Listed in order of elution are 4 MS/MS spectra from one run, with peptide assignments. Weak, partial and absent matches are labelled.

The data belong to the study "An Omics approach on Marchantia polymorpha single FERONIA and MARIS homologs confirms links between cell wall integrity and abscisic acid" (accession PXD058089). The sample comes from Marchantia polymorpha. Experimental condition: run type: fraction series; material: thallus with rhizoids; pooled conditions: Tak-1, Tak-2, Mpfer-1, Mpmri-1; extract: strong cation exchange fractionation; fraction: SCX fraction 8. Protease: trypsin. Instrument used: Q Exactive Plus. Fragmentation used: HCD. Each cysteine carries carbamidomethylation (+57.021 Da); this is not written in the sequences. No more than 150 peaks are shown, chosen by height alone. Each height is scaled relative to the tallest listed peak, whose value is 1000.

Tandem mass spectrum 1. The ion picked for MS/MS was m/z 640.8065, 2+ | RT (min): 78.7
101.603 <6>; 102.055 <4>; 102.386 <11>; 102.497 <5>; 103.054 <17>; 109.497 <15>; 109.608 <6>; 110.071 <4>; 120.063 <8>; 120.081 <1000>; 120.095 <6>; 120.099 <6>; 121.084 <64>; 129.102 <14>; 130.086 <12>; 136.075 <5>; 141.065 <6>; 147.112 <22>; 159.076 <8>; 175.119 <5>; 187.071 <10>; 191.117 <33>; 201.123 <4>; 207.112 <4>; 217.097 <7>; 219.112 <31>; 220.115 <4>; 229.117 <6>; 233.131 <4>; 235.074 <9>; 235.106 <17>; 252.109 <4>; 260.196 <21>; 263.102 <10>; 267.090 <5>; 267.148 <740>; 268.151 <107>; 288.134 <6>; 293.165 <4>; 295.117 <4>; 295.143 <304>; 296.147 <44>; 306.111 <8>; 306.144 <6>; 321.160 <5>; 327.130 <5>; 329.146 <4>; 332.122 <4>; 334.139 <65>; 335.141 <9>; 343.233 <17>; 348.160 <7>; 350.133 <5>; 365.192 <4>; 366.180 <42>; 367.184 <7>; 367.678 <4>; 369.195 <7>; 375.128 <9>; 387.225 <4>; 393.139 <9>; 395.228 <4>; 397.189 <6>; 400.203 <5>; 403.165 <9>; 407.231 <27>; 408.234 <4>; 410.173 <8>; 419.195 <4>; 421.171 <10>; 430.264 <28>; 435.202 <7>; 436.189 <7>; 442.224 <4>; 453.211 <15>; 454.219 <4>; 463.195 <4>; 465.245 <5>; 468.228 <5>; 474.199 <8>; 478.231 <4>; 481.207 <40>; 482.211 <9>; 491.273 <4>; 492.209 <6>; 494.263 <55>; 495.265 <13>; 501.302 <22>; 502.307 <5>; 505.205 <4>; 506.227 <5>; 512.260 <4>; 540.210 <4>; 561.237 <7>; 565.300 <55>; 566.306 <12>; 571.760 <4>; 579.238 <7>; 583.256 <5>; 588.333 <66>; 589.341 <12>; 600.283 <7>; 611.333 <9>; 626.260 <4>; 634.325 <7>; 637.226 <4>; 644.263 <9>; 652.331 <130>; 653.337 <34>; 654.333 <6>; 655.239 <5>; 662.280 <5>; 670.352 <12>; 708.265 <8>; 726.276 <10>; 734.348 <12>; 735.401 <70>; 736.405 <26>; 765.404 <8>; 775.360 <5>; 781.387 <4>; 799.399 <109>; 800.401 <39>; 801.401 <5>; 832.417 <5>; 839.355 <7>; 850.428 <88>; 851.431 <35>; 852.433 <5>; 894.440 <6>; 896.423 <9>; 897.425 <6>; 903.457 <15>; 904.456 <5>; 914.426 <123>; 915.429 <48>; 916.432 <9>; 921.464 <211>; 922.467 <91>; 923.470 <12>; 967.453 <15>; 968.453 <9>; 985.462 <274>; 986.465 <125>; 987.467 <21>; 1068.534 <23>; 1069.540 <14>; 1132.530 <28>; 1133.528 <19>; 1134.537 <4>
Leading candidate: FFADFSASM[Oxidation]IK as its M+1 isotope
Match probability: 0.99
PTMs: oxidation on M9
Molecular formula: C60H86N12O17S
Bond coverage: 10 of 10
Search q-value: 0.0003
Source protein: Peroxidase (AXG93_2956s1350, A0A176WD29)
Protein positions: 301-311
Precursor neutral mass: 1279.598 Da (M+1 peak)
What each peak is: 120.081 = imm(F) | 121.084 = imm(F) isotope | 129.102 = y1-H2O | 130.086 = y1-NH3 | 141.065 = int SA-H2O | 147.112 = y1 | 159.076 = int SA | 187.071 = int AD | 191.117 = int FA-CO | 207.112 = int FS-CO | 217.097 = int FS-H2O | 219.112 = int FA | 220.115 = int FA isotope | 235.074 = int SM[Oxidation] | 235.106 = int FS | 260.196 = y2 | 263.102 = int DF | 267.148 = a2 | 268.151 = a2 isotope | 288.134 = int FSA-H2O | 295.143 = b2 | 296.147 = b2 isotope | 306.111 = int ASM[Oxidation] | 306.144 = int FSA | 332.122 = int DFS-H2O | 334.139 = int FAD | 335.141 = int FAD isotope | 343.233 = y3-CH4SO | 348.160 = int SM[Oxidation]I | 350.133 = int DFS | 366.180 = b3 | 367.184 = b3 isotope | 400.203 = y7 2+ | 407.231 = y3 | 408.234 = y3 isotope | 419.195 = int ASM[Oxidation]I | 421.171 = int ADFS | 430.264 = y4-CH4SO | 453.211 = a4 | 463.195 = b4-H2O | 481.207 = b4 | 482.211 = b4 isotope | 494.263 = y4 | 495.265 = y4 isotope | 501.302 = y5-CH4SO | 502.307 = y5-CH4SO isotope | 565.300 = y5 | 566.306 = y5 isotope | 588.333 = y6-CH4SO | 589.341 = y6-CH4SO isotope | 634.325 = y6-H2O | 652.331 = y6 | 653.337 = y6 isotope | 735.401 = y7-CH4SO | 736.405 = y7-CH4SO isotope | 781.387 = y7-H2O | 799.399 = y7 | 800.401 = y7 isotope | 801.401 = y7 2nd isotope | 850.428 = y8-CH4SO | 851.431 = y8-CH4SO isotope | 852.433 = y8-CH4SO 2nd isotope | 896.423 = y8-H2O | 897.425 = y8-H2O isotope | 914.426 = y8 | 915.429 = y8 isotope | 916.432 = y8 2nd isotope | 921.464 = y9-CH4SO | 922.467 = y9-CH4SO isotope | 923.470 = y9-CH4SO 2nd isotope | 967.453 = y9-H2O | 968.453 = y9-H2O isotope | 985.462 = y9 | 986.465 = y9 isotope | 987.467 = y9 2nd isotope | 1068.534 = y10-CH4SO | 1069.540 = y10-CH4SO isotope | 1132.530 = y10 | 1133.528 = y10 isotope | 1134.537 = y10 2nd isotope

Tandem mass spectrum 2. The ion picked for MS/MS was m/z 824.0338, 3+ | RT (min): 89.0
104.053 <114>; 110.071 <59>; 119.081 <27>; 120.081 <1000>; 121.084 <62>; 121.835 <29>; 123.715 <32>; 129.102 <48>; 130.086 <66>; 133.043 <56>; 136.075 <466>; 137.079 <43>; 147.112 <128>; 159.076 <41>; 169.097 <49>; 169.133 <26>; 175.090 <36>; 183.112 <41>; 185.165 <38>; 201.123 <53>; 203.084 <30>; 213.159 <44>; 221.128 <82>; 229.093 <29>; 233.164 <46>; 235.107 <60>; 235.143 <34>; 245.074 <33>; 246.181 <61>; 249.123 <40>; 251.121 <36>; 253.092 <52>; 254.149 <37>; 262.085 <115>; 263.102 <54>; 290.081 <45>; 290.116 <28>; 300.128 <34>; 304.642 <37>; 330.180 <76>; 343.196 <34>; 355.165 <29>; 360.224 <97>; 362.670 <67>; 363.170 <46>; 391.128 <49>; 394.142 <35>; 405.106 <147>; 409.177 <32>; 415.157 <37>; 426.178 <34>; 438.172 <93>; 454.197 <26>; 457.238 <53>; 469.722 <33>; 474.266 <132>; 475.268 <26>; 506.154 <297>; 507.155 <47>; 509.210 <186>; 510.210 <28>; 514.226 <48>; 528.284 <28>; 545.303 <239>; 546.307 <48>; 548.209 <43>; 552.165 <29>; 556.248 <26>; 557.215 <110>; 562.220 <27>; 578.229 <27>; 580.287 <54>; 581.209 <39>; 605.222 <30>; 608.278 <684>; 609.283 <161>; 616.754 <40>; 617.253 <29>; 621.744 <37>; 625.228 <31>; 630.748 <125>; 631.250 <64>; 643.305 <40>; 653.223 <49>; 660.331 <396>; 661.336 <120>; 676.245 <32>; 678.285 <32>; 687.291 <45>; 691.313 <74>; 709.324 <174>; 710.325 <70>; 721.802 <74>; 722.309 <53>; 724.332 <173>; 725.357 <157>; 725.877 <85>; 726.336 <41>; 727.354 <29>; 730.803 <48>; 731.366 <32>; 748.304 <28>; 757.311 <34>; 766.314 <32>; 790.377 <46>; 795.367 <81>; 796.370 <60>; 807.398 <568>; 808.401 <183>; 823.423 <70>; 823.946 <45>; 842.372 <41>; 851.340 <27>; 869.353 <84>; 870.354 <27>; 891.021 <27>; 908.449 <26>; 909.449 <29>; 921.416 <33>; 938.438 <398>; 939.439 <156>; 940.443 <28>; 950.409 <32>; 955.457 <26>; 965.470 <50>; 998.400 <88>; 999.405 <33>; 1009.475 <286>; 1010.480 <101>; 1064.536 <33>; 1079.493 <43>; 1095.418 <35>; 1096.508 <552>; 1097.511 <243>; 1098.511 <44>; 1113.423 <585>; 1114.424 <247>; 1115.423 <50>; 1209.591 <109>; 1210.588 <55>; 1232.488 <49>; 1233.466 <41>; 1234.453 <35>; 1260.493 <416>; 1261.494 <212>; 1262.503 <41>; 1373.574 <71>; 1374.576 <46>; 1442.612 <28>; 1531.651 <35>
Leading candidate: HDGQAVTCEDFLSAMFDANNVK as its M+1 isotope
Match probability: 0.99
PTMs: only the fixed ones
Molecular formula: C104H157N29O37S2
Bond coverage: 19 of 21
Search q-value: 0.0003
Source protein: Peptidase M1 leukotriene A4 hydrolase/aminopeptidase C-terminal domain-containing protein (AXG93_3102s1340, A0A176W8A8)
Protein positions: 575-596
Precursor neutral mass: 2469.080 Da (M+1 peak)
What each peak is: 104.053 = imm(M) | 110.071 = imm(H) | 120.081 = imm(F) | 121.084 = imm(F) isotope | 129.102 = y1-H2O | 130.086 = y1-NH3 | 133.043 = imm(C(cam)) | 147.112 = y1 | 159.076 = int SA | 175.090 = int AM-CO | 183.112 = int VT-H2O | 201.123 = int VT | 203.084 = int AM | 229.093 = int NN | 235.107 = int DF-CO | 246.181 = y2 | 253.092 = b2 | 262.085 = int TC | 263.102 = int DF | 290.081 = int CE | 290.116 = int SAM | 300.128 = int ANN | 304.642 = b6 2+ | 343.196 = y3-NH3 | 355.165 = b7 2+ | 360.224 = y3 | 391.128 = int TCE | 394.142 = int MFD | 405.106 = int CED | 415.157 = int DANN | 426.178 = b8-H2O 2+ | 438.172 = b4 | 457.238 = y4-NH3 | 469.722 = y8 2+ | 474.266 = y4 | 475.268 = y4 isotope | 506.154 = int TCED | 507.155 = int TCED isotope | 509.210 = b5 | 510.210 = b5 isotope | 545.303 = y5 | 546.307 = y5 isotope | 548.209 = b10-H2O 2+ | 557.215 = b10 2+ | 608.278 = b6 | 609.283 = b6 isotope | 621.744 = b11-H2O 2+ | 630.748 = b11 2+ | 631.250 = b11 2+ isotope | 643.305 = y6-NH3 | 660.331 = y6 | 661.336 = y6 isotope | 678.285 = b12-H2O 2+ | 687.291 = b12 2+ | 691.313 = b7-H2O | 709.324 = b7 | 710.325 = b7 isotope | 721.802 = b13-H2O 2+ | 722.309 = b13-H2O 2+ isotope | 730.803 = b13 2+ | 790.377 = y7-NH3 | 807.398 = y7 | 808.401 = y7 isotope | 851.340 = b8-H2O | 869.353 = b8 | 870.354 = b8 isotope | 921.416 = y8-NH3 | 938.438 = y8 | 939.439 = y8 isotope | 940.443 = y8 2nd isotope | 998.400 = b9 | 999.405 = b9 isotope | 1009.475 = y9 | 1010.480 = y9 isotope | 1095.418 = b10-H2O | 1096.508 = y10 | 1097.511 = y10 isotope | 1098.511 = y10 2nd isotope | 1113.423 = b10 | 1114.424 = b10 isotope | 1115.423 = b10 2nd isotope | 1209.591 = y11 | 1210.588 = y11 isotope | 1260.493 = b11 | 1261.494 = b11 isotope | 1262.503 = b11 2nd isotope | 1373.574 = b12 | 1374.576 = b12 isotope | 1531.651 = b14

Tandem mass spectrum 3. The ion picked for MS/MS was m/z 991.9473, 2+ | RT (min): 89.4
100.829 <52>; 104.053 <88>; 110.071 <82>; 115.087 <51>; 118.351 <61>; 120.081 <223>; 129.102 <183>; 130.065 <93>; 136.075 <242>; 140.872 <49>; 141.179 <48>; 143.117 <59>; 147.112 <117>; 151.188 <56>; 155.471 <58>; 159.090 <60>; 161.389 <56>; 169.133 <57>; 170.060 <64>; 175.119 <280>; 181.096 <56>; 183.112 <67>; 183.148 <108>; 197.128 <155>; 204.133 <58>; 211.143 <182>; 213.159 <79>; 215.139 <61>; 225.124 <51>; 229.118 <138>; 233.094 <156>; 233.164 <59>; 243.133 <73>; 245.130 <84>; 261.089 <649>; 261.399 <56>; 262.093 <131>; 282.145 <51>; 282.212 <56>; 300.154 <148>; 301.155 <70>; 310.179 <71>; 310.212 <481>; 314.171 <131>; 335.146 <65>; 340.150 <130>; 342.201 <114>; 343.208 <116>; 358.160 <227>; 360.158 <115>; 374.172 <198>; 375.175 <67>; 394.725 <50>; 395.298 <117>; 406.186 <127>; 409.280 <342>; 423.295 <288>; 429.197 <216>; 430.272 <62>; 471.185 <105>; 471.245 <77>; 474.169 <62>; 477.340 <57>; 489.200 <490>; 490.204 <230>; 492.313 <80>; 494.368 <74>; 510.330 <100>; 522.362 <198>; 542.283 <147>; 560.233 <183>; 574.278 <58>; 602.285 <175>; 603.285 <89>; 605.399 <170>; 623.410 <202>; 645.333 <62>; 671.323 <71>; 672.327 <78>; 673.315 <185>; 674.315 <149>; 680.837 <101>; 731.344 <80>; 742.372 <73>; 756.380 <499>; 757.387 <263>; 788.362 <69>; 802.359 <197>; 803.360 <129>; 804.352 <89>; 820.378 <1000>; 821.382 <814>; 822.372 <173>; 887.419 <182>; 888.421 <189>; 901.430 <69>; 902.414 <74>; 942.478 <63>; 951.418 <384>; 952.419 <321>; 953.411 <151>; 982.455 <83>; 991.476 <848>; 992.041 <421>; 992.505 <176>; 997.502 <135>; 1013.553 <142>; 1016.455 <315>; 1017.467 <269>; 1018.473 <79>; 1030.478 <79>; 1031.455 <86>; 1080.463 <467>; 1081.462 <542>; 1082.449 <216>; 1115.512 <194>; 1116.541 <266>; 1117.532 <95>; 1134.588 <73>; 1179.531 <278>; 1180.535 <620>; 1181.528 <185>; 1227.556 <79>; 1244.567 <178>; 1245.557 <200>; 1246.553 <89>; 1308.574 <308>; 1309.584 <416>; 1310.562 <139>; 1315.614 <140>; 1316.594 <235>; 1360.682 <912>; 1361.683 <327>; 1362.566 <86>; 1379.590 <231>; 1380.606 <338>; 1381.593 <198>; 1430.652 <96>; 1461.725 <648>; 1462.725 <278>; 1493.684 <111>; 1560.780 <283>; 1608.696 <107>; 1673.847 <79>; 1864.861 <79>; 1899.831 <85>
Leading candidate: MELDLAEVEMPGLM[Oxidation]ACR as its M+2 isotope
Match probability: 0.70
Close rivals: MELDLAEVEMP[Oxidation]GLMACR as its M+2 isotope (0.25)
The site of the modification is ambiguous.
Source protein: Adenosylhomocysteinase (AXG93_4360s1170, A0A176W2L4)
Protein positions: 142-158
Precursor neutral mass: 1981.880 Da (M+2 peak)
What each peak is (top candidate): 104.053 = imm(M) | 175.119 = y1 | 233.094 = a2 | 261.089 = b2 | 262.093 = b2 isotope | 300.154 = int DLA | 301.155 = int DLA isotope | 314.171 = int LAE | 335.146 = y2 | 340.150 = int ELD-H2O | 342.201 = int LDL | 358.160 = int ELD | 360.158 = int VEM | 374.172 = b3 | 375.175 = b3 isotope | 406.186 = y3 | 429.197 = int DLAE | 471.185 = b4-H2O | 471.245 = int ELDL | 489.200 = b4 | 490.204 = b4 isotope | 602.285 = b5 | 603.285 = b5 isotope | 673.315 = b6 | 674.315 = b6 isotope | 756.380 = y7-CH4SO | 757.387 = y7-CH4SO isotope | 802.359 = b7 | 803.360 = b7 isotope | 804.352 = y14 2+ | 820.378 = y7 | 821.382 = y7 isotope | 887.419 = y8-CH4SO | 888.421 = y8-CH4SO isotope | 901.430 = b8 | 951.418 = y8 | 952.419 = y8 isotope | 1030.478 = b9 | 1080.463 = y9 | 1081.462 = y9 isotope | 1179.531 = y10 | 1180.535 = y10 isotope | 1181.528 = y10 2nd isotope | 1244.567 = y11-CH4SO | 1308.574 = y11 | 1309.584 = y11 isotope | 1315.614 = y12-CH4SO | 1362.566 = y12-NH3 | 1379.590 = y12

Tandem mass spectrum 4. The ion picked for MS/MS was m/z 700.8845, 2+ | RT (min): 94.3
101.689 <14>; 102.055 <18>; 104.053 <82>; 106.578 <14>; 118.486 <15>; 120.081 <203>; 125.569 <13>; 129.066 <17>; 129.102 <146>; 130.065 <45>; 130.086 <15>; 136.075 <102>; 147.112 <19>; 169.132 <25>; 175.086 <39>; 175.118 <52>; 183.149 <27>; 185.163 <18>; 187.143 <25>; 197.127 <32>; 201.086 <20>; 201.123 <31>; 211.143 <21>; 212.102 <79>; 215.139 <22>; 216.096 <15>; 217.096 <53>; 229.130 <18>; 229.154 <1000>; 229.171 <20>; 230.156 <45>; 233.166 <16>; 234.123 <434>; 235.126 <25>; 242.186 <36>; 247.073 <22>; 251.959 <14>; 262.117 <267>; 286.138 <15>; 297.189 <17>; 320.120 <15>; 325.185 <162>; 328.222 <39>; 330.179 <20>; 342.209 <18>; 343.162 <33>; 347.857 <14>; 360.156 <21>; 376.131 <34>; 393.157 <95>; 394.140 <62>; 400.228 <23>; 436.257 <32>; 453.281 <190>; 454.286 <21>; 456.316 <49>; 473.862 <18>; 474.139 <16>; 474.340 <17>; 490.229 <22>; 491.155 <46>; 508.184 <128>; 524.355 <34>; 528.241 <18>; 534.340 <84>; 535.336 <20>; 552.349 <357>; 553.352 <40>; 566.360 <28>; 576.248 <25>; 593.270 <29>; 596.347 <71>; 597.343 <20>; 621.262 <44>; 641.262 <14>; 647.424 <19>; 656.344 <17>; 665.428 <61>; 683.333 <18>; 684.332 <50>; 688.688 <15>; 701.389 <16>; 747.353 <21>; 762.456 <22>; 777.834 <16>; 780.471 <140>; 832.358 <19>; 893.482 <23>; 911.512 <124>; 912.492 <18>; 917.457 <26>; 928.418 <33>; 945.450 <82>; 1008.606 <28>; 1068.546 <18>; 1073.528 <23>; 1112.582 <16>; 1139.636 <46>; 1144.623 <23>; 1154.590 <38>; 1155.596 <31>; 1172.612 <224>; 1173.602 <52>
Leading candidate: NFMDLPNIKVPL
Match probability: 0.99
PTMs: none
Molecular formula: C65H105N15O17S
Bond coverage: 8 of 11
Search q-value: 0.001
Precursor neutral mass: 1399.754 Da
What each peak is: 104.053 = imm(M) | 120.081 = imm(F) | 169.132 = int VP-CO | 197.127 = int VP | 211.143 = y2-H2O | 212.102 = int PN | 229.154 = y2 | 230.156 = y2 isotope | 234.123 = a2 | 235.126 = a2 isotope | 242.186 = int IK | 247.073 = int MD | 262.117 = b2 | 325.185 = int LPN | 328.222 = y3 | 360.156 = int MDL | 376.131 = b3-NH3 | 393.157 = b3 | 394.140 = int FMD | 453.281 = int PNIK | 454.286 = int PNIK isotope | 456.316 = y4 | 491.155 = b4-NH3 | 508.184 = b4 | 552.349 = int PNIKV | 553.352 = int PNIKV isotope | 593.270 = a5 | 621.262 = b5 | 832.358 = b7 | 917.457 = a8 | 928.418 = b8-NH3 | 945.450 = b8 | 1008.606 = y9 | 1073.528 = b9 | 1139.636 = y10 | 1154.590 = b10-H2O | 1155.596 = b10-H2O isotope | 1172.612 = b10